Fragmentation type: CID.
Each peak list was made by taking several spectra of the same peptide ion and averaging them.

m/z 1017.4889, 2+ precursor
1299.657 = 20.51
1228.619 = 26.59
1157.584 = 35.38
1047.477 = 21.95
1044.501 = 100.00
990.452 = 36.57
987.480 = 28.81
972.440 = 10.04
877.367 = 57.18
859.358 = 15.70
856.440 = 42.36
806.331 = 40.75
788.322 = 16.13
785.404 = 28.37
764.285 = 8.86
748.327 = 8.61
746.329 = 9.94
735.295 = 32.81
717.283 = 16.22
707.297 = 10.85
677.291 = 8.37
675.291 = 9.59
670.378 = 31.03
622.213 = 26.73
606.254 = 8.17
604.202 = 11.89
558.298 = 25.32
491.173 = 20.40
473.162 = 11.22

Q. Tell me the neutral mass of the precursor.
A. 2032.963 Da, the result of (m/z minus 1.00728) times 2.

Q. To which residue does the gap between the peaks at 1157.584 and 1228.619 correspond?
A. Here the gap is 71.035, a match for alanine (A) with its residue mass of 71.037.

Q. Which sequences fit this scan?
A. ETMEMLAALGMADLPGVER
ID confidence: confident

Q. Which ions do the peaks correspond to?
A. 473.162 is b4-H2O; 491.173 is b4; 604.202 is b5-H2O; 622.213 is b5; 670.378 is y6; 707.297 is a6; 717.283 is b6-H2O; 735.295 is b6; 785.404 is y7; 788.322 is b7-H2O; 806.331 is b7; 856.440 is y8; 859.358 is b8-H2O; 877.367 is b8; 972.440 is b9-H2O; 987.480 is y9; 990.452 is b9; 1044.501 is y10; 1047.477 is b10; 1157.584 is y11; 1228.619 is y12; 1299.657 is y13

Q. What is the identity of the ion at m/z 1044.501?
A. That peak, m/z 1044.501, is y10: the last 10 residues (GMADLPGVER), charge 1+.

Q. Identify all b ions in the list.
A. b4, b5, b6, b7, b8, b9 and b10.

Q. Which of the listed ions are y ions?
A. y6, y7, y8, y9, y10, y11, y12 and y13.

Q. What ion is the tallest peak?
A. At m/z 1044.501: y10, corresponding to the last 10 residues (GMADLPGVER), charge 1+.